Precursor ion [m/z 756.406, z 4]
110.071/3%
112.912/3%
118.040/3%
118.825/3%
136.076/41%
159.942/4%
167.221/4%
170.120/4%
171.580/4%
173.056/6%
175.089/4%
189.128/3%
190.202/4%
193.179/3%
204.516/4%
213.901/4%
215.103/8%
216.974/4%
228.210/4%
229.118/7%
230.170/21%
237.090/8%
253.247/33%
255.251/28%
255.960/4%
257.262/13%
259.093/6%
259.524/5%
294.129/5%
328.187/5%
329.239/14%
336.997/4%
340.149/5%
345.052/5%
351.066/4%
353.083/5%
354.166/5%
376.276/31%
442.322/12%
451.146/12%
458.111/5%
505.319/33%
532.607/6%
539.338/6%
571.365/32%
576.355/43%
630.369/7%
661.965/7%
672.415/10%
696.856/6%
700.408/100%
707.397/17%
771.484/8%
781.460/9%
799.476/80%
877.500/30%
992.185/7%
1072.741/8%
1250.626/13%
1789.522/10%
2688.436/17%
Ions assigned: 376.276 is y1, 505.319 is y2, 576.355 is y3, 707.397 is y4, 877.500 is y6, 329.239 is b1, 442.322 is b2, 571.365 is b3, 700.408 is b4, 799.476 is b5, 781.460 is b5-H2O, 672.415 is a4, 771.484 is a5, 173.056 is internal GD, 215.103 is internal DV, 229.118 is internal EV, 259.093 is internal EE, 328.187 is internal LDV, 451.146 is internal YGDD, 136.076 is Imm-Y, 230.170 is whole tag
Best hit: (tmt)-VLEEVYGDDVEELDVLVGLMAEK(tmt) (confidence 90%)
Mods: a TMT 6/10/11-plex tag on the N-terminus and a TMT 6/10/11-plex tag on K23 | Monoisotopic mass: 3021.5874 Da | Matched intensity: 66% | Bond coverage: 10 of 22 | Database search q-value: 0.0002 | Source protein: Alpha-dioxygenase PIOX (alphaDOX1, Q5GQ66) | Measured neutral mass: 3021.595 Da | Stretches of unproven order: Y6-V17, G18-L19

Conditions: Sample species: Lathyrus oleraceus subsp. oleraceus. Conditions of this sample: material: seed protein isolate. Protease used: trypsin. Instrument of acquisition: Q Exactive.